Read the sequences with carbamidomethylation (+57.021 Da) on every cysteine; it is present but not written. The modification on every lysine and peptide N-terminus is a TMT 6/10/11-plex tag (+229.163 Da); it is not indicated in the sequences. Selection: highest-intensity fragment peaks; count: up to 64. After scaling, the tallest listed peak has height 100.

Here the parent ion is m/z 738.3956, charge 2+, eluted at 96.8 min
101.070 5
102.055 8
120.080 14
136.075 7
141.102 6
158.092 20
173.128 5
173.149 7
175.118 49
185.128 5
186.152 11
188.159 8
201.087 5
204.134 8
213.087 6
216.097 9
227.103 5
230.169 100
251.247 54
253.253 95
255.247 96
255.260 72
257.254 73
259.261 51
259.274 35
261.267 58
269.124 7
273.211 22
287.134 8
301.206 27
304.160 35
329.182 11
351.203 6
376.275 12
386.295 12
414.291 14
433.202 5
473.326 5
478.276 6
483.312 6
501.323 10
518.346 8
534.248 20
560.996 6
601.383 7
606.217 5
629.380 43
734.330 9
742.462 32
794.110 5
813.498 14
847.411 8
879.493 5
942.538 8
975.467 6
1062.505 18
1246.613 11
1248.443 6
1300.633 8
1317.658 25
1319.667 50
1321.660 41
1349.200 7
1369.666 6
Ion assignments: {"y1+ +R": 175.118, "y2+ +E": 304.160, "y3+ +E": 433.202, "y4+ +T": 534.248, "y6+ +AE": 734.330, "y7+ +L": 847.411, "y8+ +Q": 975.467, "y9+ +S": 1062.505, "b1+ +A": 301.206, "b2+ +L": 414.291, "b3+ +S": 501.323, "b4+ +Q": 629.380, "b5+ +L": 742.462, "b6+ +A": 813.498, "b7+ +E": 942.538, "y1-NH3+": 158.092, "y2-NH3+": 287.134, "b3-H2O+": 483.312, "a1+": 273.211, "a2+": 386.295, "a3+": 473.326, "a4+": 601.383, "internal-LSQ": 329.182, "immonium Q": 101.070, "immonium E": 102.055, "cleaved tag": 230.169}
Top hit: ALSQLAETEER [99%]
PTMs: only the fixed ones | Monoisotopic mass: 1474.7830 Da | Mass error: -4.3 ppm | Cleavages seen: 10 of 10 | Organism: Mytilus galloprovincialis | Measured neutral mass: 1474.777 Da | Order not fixed by the main ion series: none

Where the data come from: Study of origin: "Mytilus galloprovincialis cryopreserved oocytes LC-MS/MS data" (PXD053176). Biological source: Mytilus galloprovincialis. Experimental condition: material: oocytes; multiplexed conditions: seawater control, DMSO 1.5 M, ethylene glycol 1.5 M, each cryoprotectant with flash freezing or monitored slow freezing; fraction: 1. For digestion, trypsin was used. The mass spectrometer used for acquisition was LTQ Orbitrap Elite.